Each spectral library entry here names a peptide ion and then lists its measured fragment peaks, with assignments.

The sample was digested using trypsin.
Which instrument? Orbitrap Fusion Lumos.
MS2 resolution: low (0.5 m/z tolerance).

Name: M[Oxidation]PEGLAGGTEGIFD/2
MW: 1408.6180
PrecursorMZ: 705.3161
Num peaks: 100
110.21 15
120.22 100 Imm-F
129.14 14
130.18 8
136.23 12
143.19 10
147.25 8
159.18 18
169.22 15
173.22 19
175.21 17
185.20 9
187.23 15
197.20 12
199.23 9
201.22 16
208.18 15
213.23 9
217.22 8 a2
221.24 38
223.25 10
227.23 7 b2-H2O
245.20 10 b2
249.21 15
251.22 11
263.19 9 y2-H2O
270.25 9
281.22 60 y2
283.23 7
284.27 8
288.24 8
300.34 7
302.24 8
326.26 8
327.27 7
339.28 9
341.29 12
345.22 8
346.23 7
347.20 9
357.29 8
358.25 7
364.24 27
367.29 7
373.26 12
374.28 12 b3
392.22 7
406.87 10
412.25 10
431.32 12 b4
435.26 9
440.33 11
459.35 7
471.29 16
475.24 9
476.33 7
480.29 7
489.42 7
497.33 7
499.67 18
501.28 8
506.31 8
511.31 8
516.32 8 a5
529.39 13
539.14 8
544.33 13 b5
549.38 9
558.35 7
568.41 7
597.43 7 b6-H2O
615.33 13 b6
616.27 8
622.42 9
657.39 52
658.42 8
659.30 7
672.38 7 b7
677.34 13
687.35 21
688.36 7
696.47 10 precursor-H2O^2
729.43 10 b8
770.49 23
782.48 7
812.53 13
830.36 7 b9
879.48 8
883.55 11
925.48 8
939.53 8
940.46 12
952.47 8
959.54 8 b10
998.46 11 b11-H2O
1011.57 13
1016.51 23 b11
1075.50 7
1110.56 10
1161.60 10
Posterior probability: 0.99

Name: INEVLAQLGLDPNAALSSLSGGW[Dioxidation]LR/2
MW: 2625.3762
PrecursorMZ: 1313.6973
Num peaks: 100
175.18 23 y1
183.06 12
200.19 13 a2
201.13 15
211.12 15 b2-NH3
228.13 37 b2
229.17 16
244.17 22
258.39 13
268.23 10
270.21 13 y2-H2O
288.21 11 y2
300.03 11
313.30 33
315.11 12
341.27 15
342.03 15
343.13 46
344.11 13
355.26 15
357.14 100 b3
366.91 11
381.25 12
398.23 11
399.30 13
402.23 13
411.17 21
412.26 13
413.15 12
414.22 17
426.27 18
427.26 17
428.31 16
438.18 11 b4-H2O
439.18 23 b4-NH3
440.24 11
441.19 15
445.23 11
456.27 56 b4
457.27 25
468.18 16
470.35 15
476.17 12
482.15 10
483.34 18
489.28 40
490.24 18
499.35 10
506.27 14 y3
510.32 28
524.40 15
525.52 13
527.30 37
528.24 15
540.34 14
541.31 34 a5
542.28 14
550.18 15
552.36 18 b5-NH3
554.25 11
556.27 20
569.25 27 b5
570.19 17
581.18 20
595.17 16
598.39 14
609.32 11
620.02 34
638.56 10
639.53 11
640.35 34 b6
641.42 11 b6 iso1
655.34 15
657.35 13
664.99 11
670.38 13
688.22 10
707.27 28 y6
708.39 19
711.38 13
735.51 10
751.49 15
768.35 40 b7
789.51 13
793.39 11
820.45 17 y7
881.52 13 b8
882.46 12
907.53 31 y8
938.23 15
952.43 65
953.42 12
994.37 27 y9
995.34 30
1107.46 18 y10
1108.57 16
1178.39 11
1460.71 56 y14
1461.57 24 y14 iso1
1576.40 11
Posterior probability: 0.90